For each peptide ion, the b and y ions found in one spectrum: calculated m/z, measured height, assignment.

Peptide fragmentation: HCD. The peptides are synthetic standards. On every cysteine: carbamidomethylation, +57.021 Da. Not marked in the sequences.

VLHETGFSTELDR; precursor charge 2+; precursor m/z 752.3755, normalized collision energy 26
175.119 11 y1
213.160 2 b2
350.219 25 b3
479.261 16 b4
580.309 7 b5
633.320 2 y5
646.299 100 y11++
702.841 12 y12++
720.352 12 y6
784.399 5 b7
867.421 5 y7
871.431 2 b8
924.442 21 y8
1025.490 43 y9
1154.532 29 y10
1291.591 6 y11

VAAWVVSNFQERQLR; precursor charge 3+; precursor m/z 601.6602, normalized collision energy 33
171.113 32 b2
175.119 7 y1
242.150 10 b3
286.685 1 y4++
288.203 1 y2
415.236 1 y6++
416.262 2 y3
428.229 7 b4
488.770 1 y7++
527.298 2 b5
545.791 3 y8++
572.363 3 y4
589.307 25 y9++
638.841 78 y10++
688.376 100 y11++
694.359 1 b12++
701.405 1 y5
781.415 50 y12++
816.934 55 y13++
829.464 1 y6
852.452 23 y14++
976.532 1 y7
1102.568 1 b10
1177.607 1 y9
1276.676 1 y10
1387.712 1 b12

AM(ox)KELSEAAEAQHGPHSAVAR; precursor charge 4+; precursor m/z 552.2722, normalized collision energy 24
175.119 6 y1
219.080 15 b2
246.156 2 y2
320.680 3 y6++
338.670 3 b6++
347.175 3 b3
369.206 4 y7++
377.532 8 y11+++
397.717 17 y8++
403.192 23 b7++
416.262 5 y4
420.546 14 y12+++
438.710 42 b8++
444.225 49 y13+++
466.246 26 y9++
467.904 42 y14+++
474.229 22 b9++
476.217 4 b4
503.294 13 y5
510.918 7 y15+++
530.276 19 y10++
538.750 21 b10++
539.929 14 y16+++
565.794 82 y11++
568.598 12 b16+++
574.269 3 b11++
577.624 17 y17+++
589.301 13 b5
597.609 5 b17+++
620.638 27 y18+++
630.316 95 y12++
638.298 3 b12++
663.336 87 y19+++
665.834 100 y13++
676.333 9 b6
701.353 52 y14++
706.827 8 b13++
712.348 8 y20+++
737.405 4 y7
765.874 10 y15++
794.427 7 y8
805.376 14 b7
809.390 6 y16++
876.413 16 b8
930.453 2 y18++
947.450 11 b9

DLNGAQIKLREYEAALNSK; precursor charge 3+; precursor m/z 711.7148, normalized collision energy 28
147.113 9 y1
229.118 18 b2
234.145 7 y2
343.161 3 b3
348.188 6 y3
400.183 5 b4
461.272 3 y4
471.220 3 b5
532.309 2 y5
555.325 2 b10++
590.801 4 y10++
599.278 2 b6
603.346 6 y6
619.846 2 b11++
647.344 9 y11++
701.378 3 b12++
711.391 100 y12++
732.389 3 y7
765.899 2 b13++
767.933 10 y13++
831.962 18 y14++
836.936 5 b15++
867.481 7 y15++
893.478 3 b16++
895.452 3 y8
895.992 32 y16++
950.500 5 b17++
953.013 42 y17++
994.016 3 b18++

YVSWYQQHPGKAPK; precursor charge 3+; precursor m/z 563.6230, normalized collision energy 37
147.113 23 y1
244.166 90 y2
263.139 36 b2
299.190 3 y6++
315.203 30 y3
350.171 6 b3
443.298 4 y4
495.778 2 y9++
500.319 13 y5
577.309 26 y10++
597.372 100 y6
670.349 7 y11++
713.865 26 y12++
734.431 24 y7
862.489 13 y8
990.548 11 y9
1153.611 22 y10